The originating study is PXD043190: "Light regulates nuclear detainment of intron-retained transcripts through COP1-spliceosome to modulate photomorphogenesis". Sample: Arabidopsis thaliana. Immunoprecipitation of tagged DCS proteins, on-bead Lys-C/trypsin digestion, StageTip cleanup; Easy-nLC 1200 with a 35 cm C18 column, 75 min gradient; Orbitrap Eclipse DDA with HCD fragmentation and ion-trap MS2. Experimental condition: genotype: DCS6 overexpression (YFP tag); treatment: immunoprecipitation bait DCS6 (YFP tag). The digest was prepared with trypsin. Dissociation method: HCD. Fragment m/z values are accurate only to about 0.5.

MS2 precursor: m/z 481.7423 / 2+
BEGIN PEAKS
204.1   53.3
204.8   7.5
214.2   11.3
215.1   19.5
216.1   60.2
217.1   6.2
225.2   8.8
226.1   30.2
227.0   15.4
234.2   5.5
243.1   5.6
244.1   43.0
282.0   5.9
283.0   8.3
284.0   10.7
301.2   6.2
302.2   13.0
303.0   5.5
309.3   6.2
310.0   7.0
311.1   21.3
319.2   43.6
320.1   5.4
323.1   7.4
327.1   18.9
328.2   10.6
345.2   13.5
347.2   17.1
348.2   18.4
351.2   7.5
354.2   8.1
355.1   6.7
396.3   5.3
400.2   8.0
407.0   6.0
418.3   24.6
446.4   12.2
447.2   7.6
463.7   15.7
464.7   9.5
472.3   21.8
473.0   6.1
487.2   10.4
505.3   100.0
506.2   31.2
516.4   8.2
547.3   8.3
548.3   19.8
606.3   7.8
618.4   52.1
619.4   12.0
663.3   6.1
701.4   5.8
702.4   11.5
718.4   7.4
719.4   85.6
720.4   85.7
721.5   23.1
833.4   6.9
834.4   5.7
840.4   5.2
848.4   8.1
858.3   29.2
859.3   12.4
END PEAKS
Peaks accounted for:
| m/z | ion |
|---|---|
| 505.3 | y5 |
| 719.4 | y7 |
| 216.1 | a2 |
| 204.1 | y2 |
| 618.4 | y6 |
| 319.2 | y3 |
| 244.1 | b2 |
| 506.2 | y5 M+1 |
| 226.1 | b2-H2O |
| 418.3 | y4 |
| 327.1 | b3-H2O |
| 345.2 | b3 |
| 302.2 | y3-NH3 |
| 619.4 | y6 M+1 |
| 702.4 | y7-NH3 |
| 487.2 | y5-H2O |
| 848.4 | y8 |
| 400.2 | y4-H2O |
| 301.2 | y3-H2O |
| 701.4 | y7-H2O |
Best candidate: NETISVDGK
P(correct): 99%
Close rivals: none in contention
Modified residues: none
Calculated monoisotopic mass: 961.4716 Da
Precursor mass error: -1.7 ppm
Intensity explained: 54%
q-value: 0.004
Cleavage: one end was not made by the enzyme